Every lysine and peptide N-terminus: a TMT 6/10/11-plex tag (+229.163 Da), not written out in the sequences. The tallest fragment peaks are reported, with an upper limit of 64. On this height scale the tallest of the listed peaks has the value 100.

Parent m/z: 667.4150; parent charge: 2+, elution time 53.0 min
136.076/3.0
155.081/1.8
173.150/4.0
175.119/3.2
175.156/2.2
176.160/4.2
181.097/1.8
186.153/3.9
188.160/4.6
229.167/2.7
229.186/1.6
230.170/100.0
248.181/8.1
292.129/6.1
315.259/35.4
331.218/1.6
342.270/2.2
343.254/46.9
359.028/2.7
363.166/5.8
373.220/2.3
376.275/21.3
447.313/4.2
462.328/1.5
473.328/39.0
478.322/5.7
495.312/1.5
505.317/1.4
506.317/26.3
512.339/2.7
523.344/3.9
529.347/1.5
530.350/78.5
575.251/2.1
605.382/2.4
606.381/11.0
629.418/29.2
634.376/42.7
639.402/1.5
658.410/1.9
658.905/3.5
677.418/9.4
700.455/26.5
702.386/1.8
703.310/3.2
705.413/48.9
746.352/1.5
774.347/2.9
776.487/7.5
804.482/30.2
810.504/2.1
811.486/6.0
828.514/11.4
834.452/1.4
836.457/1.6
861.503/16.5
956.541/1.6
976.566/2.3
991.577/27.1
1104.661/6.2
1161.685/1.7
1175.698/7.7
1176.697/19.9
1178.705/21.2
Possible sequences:
1) IYQAVGPK | 0.99
Formula: C57[13C]8H106N12[15N]2O15 | Intensity explained: 82% | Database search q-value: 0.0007
Annotation: 376.275 y1; 473.328 y2; 530.350 y3; 629.418 y4; 700.455 y5; 828.514 y6; 991.577 y7; 343.254 b1; 506.317 b2; 634.376 b3; 705.413 b4; 804.482 b5; 861.503 b6; 512.339 y3-H2O; 811.486 y6-NH3; 315.259 a1; 478.322 a2; 606.381 a3; 677.418 a4; 776.487 a5; 658.410 p-H2O^2; 658.905 p-NH3^2; 155.081 internal GP; 292.129 internal YQ; 363.166 internal YQA; 136.076 imm Y; 230.170 whole tag

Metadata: Species: Drosophila melanogaster. Conditions of this sample: run type: fraction series; strain: w1118; material: thorax (skeletal muscle), male; mixed conditions: age 1 week and 8 weeks; fraction: 7. enzyme=trypsin. Fragmentation was carried out by HCD, with Orbitrap Fusion as the instrument.